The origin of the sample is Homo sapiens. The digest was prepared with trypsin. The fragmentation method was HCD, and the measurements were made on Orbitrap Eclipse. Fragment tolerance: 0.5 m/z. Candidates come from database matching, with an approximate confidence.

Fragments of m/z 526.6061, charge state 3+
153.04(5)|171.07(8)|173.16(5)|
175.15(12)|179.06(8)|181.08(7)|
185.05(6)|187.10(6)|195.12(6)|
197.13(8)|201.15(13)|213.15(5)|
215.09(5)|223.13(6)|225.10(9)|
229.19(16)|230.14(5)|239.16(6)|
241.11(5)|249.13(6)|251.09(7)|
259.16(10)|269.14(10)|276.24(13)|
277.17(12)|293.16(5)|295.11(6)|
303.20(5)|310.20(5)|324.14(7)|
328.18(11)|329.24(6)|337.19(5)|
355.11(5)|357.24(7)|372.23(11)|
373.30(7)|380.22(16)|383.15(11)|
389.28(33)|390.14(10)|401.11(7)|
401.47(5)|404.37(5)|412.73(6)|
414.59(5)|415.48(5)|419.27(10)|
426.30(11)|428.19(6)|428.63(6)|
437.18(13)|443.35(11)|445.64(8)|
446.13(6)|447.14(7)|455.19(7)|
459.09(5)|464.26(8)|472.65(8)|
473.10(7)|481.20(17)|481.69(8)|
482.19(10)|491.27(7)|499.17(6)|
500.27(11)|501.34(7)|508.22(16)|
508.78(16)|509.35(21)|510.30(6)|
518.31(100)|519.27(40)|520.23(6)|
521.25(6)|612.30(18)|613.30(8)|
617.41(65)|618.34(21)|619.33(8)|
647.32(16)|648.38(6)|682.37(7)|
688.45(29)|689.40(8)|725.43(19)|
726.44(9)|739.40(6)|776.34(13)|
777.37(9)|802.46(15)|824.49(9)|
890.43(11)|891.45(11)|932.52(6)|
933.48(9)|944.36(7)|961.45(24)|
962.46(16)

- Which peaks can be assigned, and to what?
  175.15 (y1), 259.16 (y2-NH3), 276.24 (y2), 372.23 (b3), 389.28 (y3), 390.14 (y3 iso1), 445.64 (b7^2), 481.20 (b8^2), 500.27 (y4-H2O), 518.31 (y4), 617.41 (y5), 618.34 (y5 iso1), 647.32 (b5), 648.38 (b5 iso1), 688.45 (y6), 689.40 (y6 iso1), 776.34 (b6), 802.46 (y7), 890.43 (b7), 961.45 (b8), 962.46 (b8 iso1)

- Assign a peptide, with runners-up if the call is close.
  TNRFQENAVEITR [very strong]